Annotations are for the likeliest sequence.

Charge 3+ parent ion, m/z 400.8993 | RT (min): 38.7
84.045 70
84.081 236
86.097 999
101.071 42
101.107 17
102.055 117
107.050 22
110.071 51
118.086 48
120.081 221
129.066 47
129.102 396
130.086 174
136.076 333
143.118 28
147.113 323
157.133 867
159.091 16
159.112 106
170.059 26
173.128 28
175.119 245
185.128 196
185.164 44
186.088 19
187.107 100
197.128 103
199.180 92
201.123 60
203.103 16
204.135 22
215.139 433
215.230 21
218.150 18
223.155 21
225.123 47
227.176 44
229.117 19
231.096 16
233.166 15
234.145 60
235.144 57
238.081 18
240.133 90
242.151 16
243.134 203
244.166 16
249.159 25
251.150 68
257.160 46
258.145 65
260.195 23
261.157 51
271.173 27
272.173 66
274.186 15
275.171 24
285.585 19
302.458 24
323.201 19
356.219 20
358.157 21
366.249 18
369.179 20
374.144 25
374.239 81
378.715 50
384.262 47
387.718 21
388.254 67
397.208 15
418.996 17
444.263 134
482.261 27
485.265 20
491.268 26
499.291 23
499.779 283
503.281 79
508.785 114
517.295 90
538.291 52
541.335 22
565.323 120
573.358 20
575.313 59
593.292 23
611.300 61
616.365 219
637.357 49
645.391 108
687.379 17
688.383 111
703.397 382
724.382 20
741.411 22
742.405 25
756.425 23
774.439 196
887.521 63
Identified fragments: {"y1": 147.113, "y2": 275.171, "y3": 388.254, "y4": 517.295, "y5": 645.391, "y5++": 323.201, "y6": 774.439, "y6++": 387.718, "y7": 887.521, "y7++": 444.263, "y8++": 508.785, "y9++": 565.323, "b2": 185.128, "y1-H2O": 129.102, "y1-NH3": 130.086, "y2-H2O": 257.160, "y2-NH3": 258.145, "y4-H2O": 499.291, "y6-H2O": 756.425, "y6-H2O++": 378.715, "y8-H2O++": 499.779, "b5-H2O": 538.291, "a2": 157.133, "int LE-CO": 215.139, "int LE-H2O": 225.123, "int LQ": 242.151, "int LE": 243.134, "int LEI": 356.219, "E-H2O immonium": 84.045, "K-NH3 immonium": 84.081, "L/I immonium": 86.097, "Q immonium": 101.071, "K immonium": 101.107, "E immonium": 102.055}
Proposed peptide: ALEIEKELQK (99%)
Elemental formula: C53H93N13O18
Error: -0.1 ppm
Matched intensity: 60%
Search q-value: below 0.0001
Protein's organism: Nasonia vitripennis
Residues whose order the peaks leave open: none
Likely also present: VSLELGGK [z=2] - b2 187.107, y2 204.135, y3 261.157, y4 374.239, y5 503.281, y6 616.365, y7 703.397

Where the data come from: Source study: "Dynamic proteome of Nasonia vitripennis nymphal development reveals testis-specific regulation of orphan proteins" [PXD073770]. Organism(s): Nasonia vitripennis. Enzyme used for proteolysis: trypsin. The data come from Q Exactive HF.